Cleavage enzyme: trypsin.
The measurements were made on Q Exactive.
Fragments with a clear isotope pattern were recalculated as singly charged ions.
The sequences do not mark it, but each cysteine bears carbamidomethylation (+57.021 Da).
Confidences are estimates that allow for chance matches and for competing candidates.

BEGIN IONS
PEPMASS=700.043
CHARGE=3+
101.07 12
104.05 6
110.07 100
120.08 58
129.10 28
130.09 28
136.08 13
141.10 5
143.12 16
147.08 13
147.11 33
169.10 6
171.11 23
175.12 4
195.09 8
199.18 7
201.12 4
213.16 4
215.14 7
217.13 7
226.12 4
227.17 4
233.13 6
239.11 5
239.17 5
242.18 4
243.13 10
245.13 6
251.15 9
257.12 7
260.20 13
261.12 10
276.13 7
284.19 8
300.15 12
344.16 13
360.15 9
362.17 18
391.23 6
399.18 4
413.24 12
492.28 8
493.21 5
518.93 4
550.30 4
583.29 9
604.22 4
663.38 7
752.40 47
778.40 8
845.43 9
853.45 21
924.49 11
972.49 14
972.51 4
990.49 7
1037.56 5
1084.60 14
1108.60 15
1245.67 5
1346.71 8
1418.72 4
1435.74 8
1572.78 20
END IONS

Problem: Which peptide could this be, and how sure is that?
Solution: IGIELHGGFLAHTPYTMLK [99%]

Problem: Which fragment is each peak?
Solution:
- Imm-H, 110.07
- Imm-F, 120.08
- y6, 752.40
- y1, 147.11
- y1-H2O, 129.10
- y1-NH3, 130.09
- b2, 171.11
- y7, 853.45
- y14, 1572.78
- internal TPY, 362.17
- a2, 143.12
- b11, 1108.60
- y8-H2O, 972.49
- Imm-Y, 136.08
- y2, 260.20
- internal TPY-H2O, 344.16
- internal GIE, 300.15
- b4, 413.24
- b9, 924.49
- internal PY, 261.12
- internal IE, 243.13
- internal LH, 251.15
- b16-H2O++, 845.43
- b3, 284.19
- y4, 492.28
- b13, 1346.71
- y14-NH3++, 778.40
- y13, 1435.74
- internal HG, 195.09
- y8, 990.49
- internal ML-CO, 217.13
- internal IE-CO, 215.14
- b6, 663.38
- Imm-M, 104.05
- internal ML, 245.13
- y3, 391.23
- internal PY-CO, 233.13
- b10, 1037.56
- internal HT, 239.11
- b12, 1245.67
- internal PYTM, 493.21
- internal HGGF, 399.18
- y13-NH3, 1418.72
- y2-H2O, 242.18

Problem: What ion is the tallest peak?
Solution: The signal at m/z 110.07 is annotated Imm-H: the immonium ion of histidine.